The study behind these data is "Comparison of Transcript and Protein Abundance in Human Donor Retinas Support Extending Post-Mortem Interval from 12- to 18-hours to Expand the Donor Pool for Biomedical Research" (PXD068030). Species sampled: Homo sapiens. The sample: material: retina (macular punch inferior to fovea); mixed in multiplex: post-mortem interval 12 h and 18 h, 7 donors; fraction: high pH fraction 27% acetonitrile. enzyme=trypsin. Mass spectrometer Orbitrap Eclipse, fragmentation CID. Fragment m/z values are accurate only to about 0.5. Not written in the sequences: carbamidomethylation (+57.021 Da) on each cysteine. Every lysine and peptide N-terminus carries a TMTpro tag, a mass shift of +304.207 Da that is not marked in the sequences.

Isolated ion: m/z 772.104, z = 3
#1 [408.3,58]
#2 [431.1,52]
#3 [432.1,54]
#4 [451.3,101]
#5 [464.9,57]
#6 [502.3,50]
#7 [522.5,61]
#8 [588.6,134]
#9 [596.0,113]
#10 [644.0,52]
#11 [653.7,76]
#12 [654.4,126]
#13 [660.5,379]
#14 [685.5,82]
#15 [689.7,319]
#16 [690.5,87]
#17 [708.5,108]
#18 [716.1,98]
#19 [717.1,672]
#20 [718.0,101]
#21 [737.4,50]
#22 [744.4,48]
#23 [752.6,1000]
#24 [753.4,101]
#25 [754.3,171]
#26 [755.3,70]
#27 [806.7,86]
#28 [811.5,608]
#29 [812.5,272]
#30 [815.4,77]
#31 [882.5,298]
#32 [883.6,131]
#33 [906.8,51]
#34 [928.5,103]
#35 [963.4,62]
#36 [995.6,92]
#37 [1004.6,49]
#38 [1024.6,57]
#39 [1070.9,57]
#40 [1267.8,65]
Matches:
- ENPAVIDFELAPIVDLVR - good, 90%
Calculated monoisotopic mass: 2313.2905 Da; Intensity explained: 63%; Backbone bonds with an ion: 8 of 17; Protein: Complement component C6 (C6, P13671); Residues whose order the peaks leave open: E1-V5, D7-F8, P12-V14, D15-V17
Assigned peaks:
#1 [408.3,58] "b5^2"
#2 [431.1,52] "?"
#3 [432.1,54] "?"
#4 [451.3,101] "?"
#5 [464.9,57] "?"
#6 [502.3,50] "y4"
#7 [522.5,61] "?"
#8 [588.6,134] "?"
#9 [596.0,113] "b8^2"
#10 [644.0,52] "?"
#11 [653.7,76] "?"
#12 [654.4,126] "?"
#13 [660.5,379] "b9^2"
#14 [685.5,82] "?"
#15 [689.7,319] "?"
#16 [690.5,87] "?"
#17 [708.5,108] "?"
#18 [716.1,98] "?"
#19 [717.1,672] "b10^2"
#20 [718.0,101] "?"
#21 [737.4,50] "?"
#22 [744.4,48] "?"
#23 [752.6,1000] "b11^2"
#24 [753.4,101] "?"
#25 [754.3,171] "?"
#26 [755.3,70] "?"
#27 [806.7,86] "?"
#28 [811.5,608] "y7"
#29 [812.5,272] "y7 M+1"
#30 [815.4,77] "b5"
#31 [882.5,298] "y8"
#32 [883.6,131] "y8 M+1"
#33 [906.8,51] "?"
#34 [928.5,103] "b6"
#35 [963.4,62] "?"
#36 [995.6,92] "y9"
#37 [1004.6,49] "?"
#38 [1024.6,57] "?"
#39 [1070.9,57] "b17^2"
#40 [1267.8,65] "?"